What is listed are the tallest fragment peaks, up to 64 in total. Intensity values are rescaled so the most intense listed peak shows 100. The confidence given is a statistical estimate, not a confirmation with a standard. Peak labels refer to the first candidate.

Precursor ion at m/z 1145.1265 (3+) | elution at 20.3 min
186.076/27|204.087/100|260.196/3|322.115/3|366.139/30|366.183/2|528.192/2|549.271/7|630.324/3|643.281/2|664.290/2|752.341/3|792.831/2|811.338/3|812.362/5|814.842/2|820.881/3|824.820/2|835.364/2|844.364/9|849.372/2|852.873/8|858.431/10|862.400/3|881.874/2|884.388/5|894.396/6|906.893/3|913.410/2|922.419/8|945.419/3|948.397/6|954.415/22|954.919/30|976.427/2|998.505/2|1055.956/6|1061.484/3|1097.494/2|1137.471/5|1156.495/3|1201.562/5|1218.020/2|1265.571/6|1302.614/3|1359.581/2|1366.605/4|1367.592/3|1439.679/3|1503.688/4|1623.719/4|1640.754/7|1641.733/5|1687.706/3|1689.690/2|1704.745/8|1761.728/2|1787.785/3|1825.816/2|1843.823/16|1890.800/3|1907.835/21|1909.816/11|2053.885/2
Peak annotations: 260.196 = y2 | 549.271 = y4 | 664.290 = y5 | 811.338 = y6 | 948.397 = y7 | 1061.484 = y8 | 1265.571 = y10 | 1366.605 = y11 | 1503.688 = y12 | 752.341 = y12 2+ | 1156.495 = b10 | 1302.614 = y11-CH4SO | 1439.679 = y12-CH4SO | 322.115 = b3-NH3 | 186.076 = oxonium HexNAc-H2O | 204.087 = oxonium HexNAc | 366.139 = oxonium HexHexNAc | 528.192 = oxonium Hex2HexNAc | 852.873 = Y0 2+ | 954.415 = Y1 2+ | 1055.956 = Y2 2+ | 1218.020 = Y4 2+ | 1704.745 = Y0 | 1907.835 = Y1 | 2053.885 = Y1+Fuc | 954.919 = Y1 2+ isotope
Putative IDs:
1. SN(+1727.61)HTGFLHM(+15.99)DC(+57.02)EIK with an M+1 precursor [very likely]
Modifications: an N-glycan of composition HexNAc3Hex6Fuc1 on N2, oxidation on M9 and carbamidomethylation on C11
Molecular formula: C137H218N24O73S2
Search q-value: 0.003
Residues whose order the peaks leave open: S1-N2, G5-F6, C11-E12, I13-K14

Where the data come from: The sample under study is from Homo sapiens. The study asks which proteins bind the ADAM17 cofactor iRhom2 when oncogenic KRAS signalling is active. HA-tagged iRhom2, or empty vector as a bait control, was pulled down with anti-HA beads from HEK293T cells co-expressing GFP or KRAS G12V, in three independent experiments. The sample: material: cells (anti-HA immunoprecipitate); genotype: HA-iRhom2 wild type; treatment: GFP control; medium: DMEM high glucose with 10% FBS; extract: anti-HA pull-down, on-bead tryptic digest. Digestion: trypsin. Instrument: Q Exactive, HCD.